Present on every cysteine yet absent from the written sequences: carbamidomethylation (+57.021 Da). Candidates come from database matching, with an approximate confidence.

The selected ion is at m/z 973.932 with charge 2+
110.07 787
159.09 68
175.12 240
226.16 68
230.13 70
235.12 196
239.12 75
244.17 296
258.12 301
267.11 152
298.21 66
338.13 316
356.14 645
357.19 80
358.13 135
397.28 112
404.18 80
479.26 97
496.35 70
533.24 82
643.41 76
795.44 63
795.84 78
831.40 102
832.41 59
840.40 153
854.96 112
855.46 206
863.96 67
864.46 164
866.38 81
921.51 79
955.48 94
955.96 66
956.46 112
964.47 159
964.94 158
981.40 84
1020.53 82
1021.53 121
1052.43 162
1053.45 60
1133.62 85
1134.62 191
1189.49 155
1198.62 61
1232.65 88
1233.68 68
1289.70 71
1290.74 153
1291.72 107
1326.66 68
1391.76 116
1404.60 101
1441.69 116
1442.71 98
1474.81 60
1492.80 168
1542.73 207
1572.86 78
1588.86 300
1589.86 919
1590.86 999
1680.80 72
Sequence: AWVWNTHADFADECPK (99%)
Calculated mass: 1945.8417 Da; Backbone bonds with an ion: 9 of 15; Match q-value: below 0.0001; Source protein: Ran-specific GTPase-activating protein (RANBP1, Q3T0M7); Protein positions: 119-134; Protein's organism: Bos taurus
Marked peaks:
110.07 787 H immonium
159.09 68 W immonium
175.12 240 ?
226.16 68 y2-H2O
230.13 70 a2
235.12 196 ?
239.12 75 ?
244.17 296 y2
258.12 301 b2
267.11 152 ?
298.21 66 ?
338.13 316 ?
356.14 645 ?
357.19 80 b3
358.13 135 ?
397.28 112 ?
404.18 80 ?
479.26 97 ?
496.35 70 ?
533.24 82 y4
643.41 76 ?
795.44 63 ?
795.84 78 y13 2+
831.40 102 ?
832.41 59 ?
840.40 153 ?
854.96 112 ?
855.46 206 ?
863.96 67 ?
864.46 164 ?
866.38 81 y7
921.51 79 ?
955.48 94 ?
955.96 66 ?
956.46 112 ?
964.47 159 ?
964.94 158 ?
981.40 84 y8
1020.53 82 ?
1021.53 121 ?
1052.43 162 y9
1053.45 60 ?
1133.62 85 ?
1134.62 191 ?
1189.49 155 y10
1198.62 61 ?
1232.65 88 ?
1233.68 68 ?
1289.70 71 ?
1290.74 153 ?
1291.72 107 ?
1326.66 68 ?
1391.76 116 ?
1404.60 101 y12
1441.69 116 ?
1442.71 98 ?
1474.81 60 ?
1492.80 168 ?
1542.73 207 ?
1572.86 78 ?
1588.86 300 ?
1589.86 919 ?
1590.86 999 ?
1680.80 72 ?

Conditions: The biological source of the sample is Bos taurus. Experimental condition: strain: Holstein; material: rumen epithelium. enzyme=trypsin. Acquisition: HCD on Q Exactive HF.